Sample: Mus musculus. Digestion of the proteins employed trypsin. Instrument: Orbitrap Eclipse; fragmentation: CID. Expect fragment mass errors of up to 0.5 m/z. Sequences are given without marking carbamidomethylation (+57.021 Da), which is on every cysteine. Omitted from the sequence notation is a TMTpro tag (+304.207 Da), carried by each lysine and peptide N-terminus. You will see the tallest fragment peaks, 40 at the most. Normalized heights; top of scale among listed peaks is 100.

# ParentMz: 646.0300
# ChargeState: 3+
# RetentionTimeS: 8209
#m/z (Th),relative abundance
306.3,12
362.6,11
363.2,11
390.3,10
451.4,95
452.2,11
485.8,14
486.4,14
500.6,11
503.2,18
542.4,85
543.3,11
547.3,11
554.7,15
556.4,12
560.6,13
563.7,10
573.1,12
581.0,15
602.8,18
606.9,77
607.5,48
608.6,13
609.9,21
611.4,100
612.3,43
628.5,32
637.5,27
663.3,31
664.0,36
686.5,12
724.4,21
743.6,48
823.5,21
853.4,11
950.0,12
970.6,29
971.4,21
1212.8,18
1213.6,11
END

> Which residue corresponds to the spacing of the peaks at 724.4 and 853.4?
Observed 129.0, residue mass 129.0, matched to glutamate (E).

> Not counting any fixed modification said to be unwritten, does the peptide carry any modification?
No, nothing to report.

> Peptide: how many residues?
Its length is 10 residues.

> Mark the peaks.
m/z 451.4: y1
m/z 611.4: y2
m/z 306.3: y2 2+
m/z 724.4: y3
m/z 853.4: y4
m/z 686.5: y8 2+
m/z 823.5: b4
m/z 970.6: b5
m/z 485.8: b5 2+
m/z 542.4: b6 2+
m/z 1212.8: b7
m/z 606.9: b7 2+
m/z 663.3: b8 2+
m/z 743.6: b9 2+
m/z 390.3: a1
m/z 452.2: y1 iso1
m/z 612.3: y2 iso1
m/z 971.4: b5 iso1
m/z 1213.6: b7 iso1

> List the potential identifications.
LFEEFLELCK - very high, 99%

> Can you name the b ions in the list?
b4, b5, b6, b7, b8 and b9.